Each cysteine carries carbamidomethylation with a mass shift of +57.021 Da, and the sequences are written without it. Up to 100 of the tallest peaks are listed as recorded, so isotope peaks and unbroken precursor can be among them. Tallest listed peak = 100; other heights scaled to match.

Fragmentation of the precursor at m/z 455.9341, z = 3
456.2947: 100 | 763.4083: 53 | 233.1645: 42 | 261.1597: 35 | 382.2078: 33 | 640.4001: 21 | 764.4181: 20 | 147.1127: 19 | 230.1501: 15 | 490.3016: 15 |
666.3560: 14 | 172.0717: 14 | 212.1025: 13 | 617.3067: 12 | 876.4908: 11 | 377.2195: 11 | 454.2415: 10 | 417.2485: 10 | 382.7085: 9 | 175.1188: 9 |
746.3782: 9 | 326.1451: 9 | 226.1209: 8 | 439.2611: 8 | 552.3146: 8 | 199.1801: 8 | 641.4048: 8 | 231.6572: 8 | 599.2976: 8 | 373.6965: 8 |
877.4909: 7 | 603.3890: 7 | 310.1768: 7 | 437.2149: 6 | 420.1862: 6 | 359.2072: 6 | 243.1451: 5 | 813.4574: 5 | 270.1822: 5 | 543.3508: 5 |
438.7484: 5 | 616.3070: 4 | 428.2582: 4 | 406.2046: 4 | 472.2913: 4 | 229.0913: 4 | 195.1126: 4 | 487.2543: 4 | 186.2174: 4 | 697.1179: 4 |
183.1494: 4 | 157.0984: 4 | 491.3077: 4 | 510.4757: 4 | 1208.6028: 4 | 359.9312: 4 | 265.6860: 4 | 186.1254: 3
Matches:
1) TKFLLPNNKYK	99%
Precursor error: -0.8 ppm | Backbone bonds with an ion: 8 of 10 | Precursor neutral mass: 1364.780 Da
Assignments: y(6) at 763.4083 | int(FL-CO) at 233.1645 | int(FL) at 261.1597 | y(6)++ at 382.2078 | y(6) isotope at 764.4181 | y(1) at 147.1127 | b(2) at 230.1501 | b(4) at 490.3016 | y(5) at 666.3560 | int(PN) at 212.1025 | int(PNNKY) at 617.3067 | y(7) at 876.4908 | b(3) at 377.2195 | int(PNNK) at 454.2415 | y(6)++ isotope at 382.7085 | y(6)-NH3 at 746.3782 | int(PNN) at 326.1451 | y(4) at 552.3146 | y(6)-NH3++ at 373.6965 | y(7) isotope at 877.4909 | b(5) at 603.3890 | y(2) at 310.1768 | b(3)-H2O at 359.2072 | int(NK) at 243.1451 | y(7)++ at 438.7484 | b(4)-H2O at 472.2913 | int(NN) at 229.0913 | b(4) isotope at 491.3077

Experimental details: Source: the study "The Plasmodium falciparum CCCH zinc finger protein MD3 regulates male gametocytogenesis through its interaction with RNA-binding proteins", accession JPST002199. Experimental condition: organism: Plasmodium falciparum. Proteolysis: trypsin. Ion dissociation was performed by HCD.